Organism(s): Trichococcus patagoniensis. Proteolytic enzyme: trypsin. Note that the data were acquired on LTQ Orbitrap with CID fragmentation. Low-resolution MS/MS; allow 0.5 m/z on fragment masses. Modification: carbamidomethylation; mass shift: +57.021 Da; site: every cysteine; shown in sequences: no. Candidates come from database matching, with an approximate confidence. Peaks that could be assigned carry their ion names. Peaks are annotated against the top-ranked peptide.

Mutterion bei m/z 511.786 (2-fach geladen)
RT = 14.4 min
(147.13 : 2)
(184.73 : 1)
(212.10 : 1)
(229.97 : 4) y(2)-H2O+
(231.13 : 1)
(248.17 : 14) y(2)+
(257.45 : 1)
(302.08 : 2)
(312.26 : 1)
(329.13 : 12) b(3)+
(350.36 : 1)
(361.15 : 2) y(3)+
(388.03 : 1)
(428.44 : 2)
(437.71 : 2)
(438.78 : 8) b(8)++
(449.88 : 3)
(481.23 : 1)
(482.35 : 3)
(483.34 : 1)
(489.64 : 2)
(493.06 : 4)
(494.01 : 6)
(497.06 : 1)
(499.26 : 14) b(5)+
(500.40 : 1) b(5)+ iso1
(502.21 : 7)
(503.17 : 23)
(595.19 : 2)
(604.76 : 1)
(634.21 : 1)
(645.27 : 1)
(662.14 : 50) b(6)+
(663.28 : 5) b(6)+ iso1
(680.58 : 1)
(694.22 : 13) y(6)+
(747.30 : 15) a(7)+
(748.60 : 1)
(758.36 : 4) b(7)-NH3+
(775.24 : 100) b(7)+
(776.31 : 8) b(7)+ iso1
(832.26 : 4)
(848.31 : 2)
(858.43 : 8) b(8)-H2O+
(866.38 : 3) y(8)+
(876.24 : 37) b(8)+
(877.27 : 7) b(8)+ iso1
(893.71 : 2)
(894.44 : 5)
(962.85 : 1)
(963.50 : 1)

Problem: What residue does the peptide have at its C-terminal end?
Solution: Lysine (K).

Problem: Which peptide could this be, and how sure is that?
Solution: {"RGDVAYITK": "near certain"}

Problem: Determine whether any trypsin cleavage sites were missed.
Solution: Total missed: 1 (after R1).

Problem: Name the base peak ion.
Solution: At m/z 775.24: b(7)+, corresponding to the first 7 residues (RGDVAYI), charge 1+.

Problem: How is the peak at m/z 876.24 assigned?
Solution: m/z 876.24 corresponds to b(8)+, i.e. the first 8 residues (RGDVAYIT), charge 1+.